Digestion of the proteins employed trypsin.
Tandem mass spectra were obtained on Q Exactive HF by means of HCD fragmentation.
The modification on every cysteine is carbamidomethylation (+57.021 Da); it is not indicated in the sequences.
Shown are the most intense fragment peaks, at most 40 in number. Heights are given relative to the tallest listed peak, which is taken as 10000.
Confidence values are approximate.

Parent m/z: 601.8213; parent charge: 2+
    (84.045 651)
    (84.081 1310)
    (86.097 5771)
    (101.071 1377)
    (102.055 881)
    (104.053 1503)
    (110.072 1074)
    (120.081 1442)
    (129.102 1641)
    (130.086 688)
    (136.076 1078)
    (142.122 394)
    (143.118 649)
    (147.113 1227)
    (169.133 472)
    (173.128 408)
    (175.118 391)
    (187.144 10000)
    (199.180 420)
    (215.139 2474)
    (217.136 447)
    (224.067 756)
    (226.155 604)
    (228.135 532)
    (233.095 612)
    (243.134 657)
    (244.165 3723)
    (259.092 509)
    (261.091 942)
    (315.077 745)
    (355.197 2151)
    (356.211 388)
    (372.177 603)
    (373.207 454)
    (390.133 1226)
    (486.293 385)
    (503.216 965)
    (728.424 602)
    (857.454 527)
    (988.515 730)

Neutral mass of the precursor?
From (m/z − 1.00728) × 2 we get 1201.628 Da.

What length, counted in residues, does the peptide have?
Length: 10 residues.

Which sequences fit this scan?
TLMEELIEPK
Estimated probability: 0.99

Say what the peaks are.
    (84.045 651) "immonium E-H2O"
    (84.081 1310) "immonium K-NH3"
    (86.097 5771) "immonium L/I"
    (101.071 1377) "n/a"
    (102.055 881) "immonium E"
    (104.053 1503) "immonium M"
    (110.072 1074) "n/a"
    (120.081 1442) "n/a"
    (129.102 1641) "y1-H2O"
    (130.086 688) "y1-NH3"
    (136.076 1078) "n/a"
    (142.122 394) "n/a"
    (143.118 649) "n/a"
    (147.113 1227) "y1"
    (169.133 472) "n/a"
    (173.128 408) "n/a"
    (175.118 391) "n/a"
    (187.144 10000) "a2"
    (199.180 420) "n/a"
    (215.139 2474) "b2"
    (217.136 447) "n/a"
    (224.067 756) "n/a"
    (226.155 604) "y2-H2O"
    (228.135 532) "n/a"
    (233.095 612) "int(ME-CO)"
    (243.134 657) "int(EL)"
    (244.165 3723) "y2"
    (259.092 509) "int(EE)"
    (261.091 942) "int(ME)"
    (315.077 745) "n/a"
    (355.197 2151) "y3-H2O"
    (356.211 388) "n/a"
    (372.177 603) "int(EEL)"
    (373.207 454) "y3"
    (390.133 1226) "int(MEE)"
    (486.293 385) "y4"
    (503.216 965) "int(LMEE)"
    (728.424 602) "y6"
    (857.454 527) "y7"
    (988.515 730) "y8"

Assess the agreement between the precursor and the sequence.
Error +1.3 ppm vs. calculated m/z 601.8205.

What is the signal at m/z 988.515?
The ion y8 accounts for m/z 988.515: the last 8 residues (MEELIEPK), charge 1+.

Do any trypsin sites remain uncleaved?
None present.